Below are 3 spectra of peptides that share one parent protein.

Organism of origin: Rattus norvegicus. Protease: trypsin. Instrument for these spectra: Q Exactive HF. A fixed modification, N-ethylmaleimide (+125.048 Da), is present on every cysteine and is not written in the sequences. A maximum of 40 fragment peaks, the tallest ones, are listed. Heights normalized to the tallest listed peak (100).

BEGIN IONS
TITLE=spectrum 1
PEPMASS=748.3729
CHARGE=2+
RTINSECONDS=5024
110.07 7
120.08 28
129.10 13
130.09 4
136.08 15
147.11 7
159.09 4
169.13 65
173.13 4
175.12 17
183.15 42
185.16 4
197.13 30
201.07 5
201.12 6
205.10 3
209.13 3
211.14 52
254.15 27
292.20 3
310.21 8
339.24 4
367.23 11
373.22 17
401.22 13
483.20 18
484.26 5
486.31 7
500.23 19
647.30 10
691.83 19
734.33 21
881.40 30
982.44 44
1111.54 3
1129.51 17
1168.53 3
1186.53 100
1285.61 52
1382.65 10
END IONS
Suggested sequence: LPVGFTFSFPCR
Estimated probability: 99%
Marked peaks:
120.08 → imm(F)
169.13 → int PV-CO
175.12 → y1
183.15 → a2
197.13 → int PV
205.10 → int GF
211.14 → b2
254.15 → int PVG
292.20 → b3-H2O
310.21 → b3
339.24 → a4
367.23 → b4
401.22 → int PVGF
483.20 → y3-NH3
500.23 → y3
647.30 → y4
691.83 → y11^2
734.33 → y5
881.40 → y6
982.44 → y7
1129.51 → y8
1168.53 → y9-H2O
1186.53 → y9
1285.61 → y10
1382.65 → y11

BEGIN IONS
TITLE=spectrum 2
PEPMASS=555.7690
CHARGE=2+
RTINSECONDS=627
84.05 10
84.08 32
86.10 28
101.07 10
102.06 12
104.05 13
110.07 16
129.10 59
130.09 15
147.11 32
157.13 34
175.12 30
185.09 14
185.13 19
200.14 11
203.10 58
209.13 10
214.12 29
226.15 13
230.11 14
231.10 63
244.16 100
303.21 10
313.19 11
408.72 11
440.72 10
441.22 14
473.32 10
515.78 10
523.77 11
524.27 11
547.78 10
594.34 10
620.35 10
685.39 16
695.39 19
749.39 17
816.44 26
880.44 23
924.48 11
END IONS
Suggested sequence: TEMEM[Oxidation]GLRK
Estimated probability: 99%
Marked peaks:
84.05 → imm(E-H2O)
84.08 → imm(K-NH3)
86.10 → imm(L/I)
102.06 → imm(E)
104.05 → imm(M)
129.10 → y1-H2O
130.09 → y1-NH3
147.11 → y1
203.10 → a2
231.10 → b2
303.21 → y2
408.72 → y7-CH4SO^2
440.72 → y7^2
473.32 → y4
523.77 → prec-CH4SO^2
524.27 → prec-CH4SO^2+i
620.35 → y5
685.39 → y6-CH4SO
749.39 → y6
816.44 → y7-CH4SO
880.44 → y7

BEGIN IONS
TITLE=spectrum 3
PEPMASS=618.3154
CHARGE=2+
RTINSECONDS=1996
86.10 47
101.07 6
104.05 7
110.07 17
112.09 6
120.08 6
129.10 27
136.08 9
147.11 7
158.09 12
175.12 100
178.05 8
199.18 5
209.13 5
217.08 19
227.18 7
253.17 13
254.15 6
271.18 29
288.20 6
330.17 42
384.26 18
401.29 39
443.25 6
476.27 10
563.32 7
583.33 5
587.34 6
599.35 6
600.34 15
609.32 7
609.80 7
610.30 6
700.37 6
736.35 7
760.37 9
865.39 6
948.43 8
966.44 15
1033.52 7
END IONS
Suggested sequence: LRTEMEMGLR
Estimated probability: 99%
Marked peaks:
86.10 → imm(L/I)
104.05 → imm(M)
112.09 → imm(R-NH3)
158.09 → y1-NH3
175.12 → y1
253.17 → b2-NH3
271.18 → y2-NH3
288.20 → y2
476.27 → y4
609.80 → prec-NH3^2
736.35 → y6
760.37 → b6
865.39 → y7
948.43 → b8
966.44 → y8

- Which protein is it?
  Hexokinase-1 (Hk1, P05708).

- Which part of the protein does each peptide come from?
  LPVGFTFSFPCR (148-159), LRTEMEMGLR (491-500), TEMEMGLRK (493-501).

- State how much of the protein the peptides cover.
  3% (23 of 918 residues).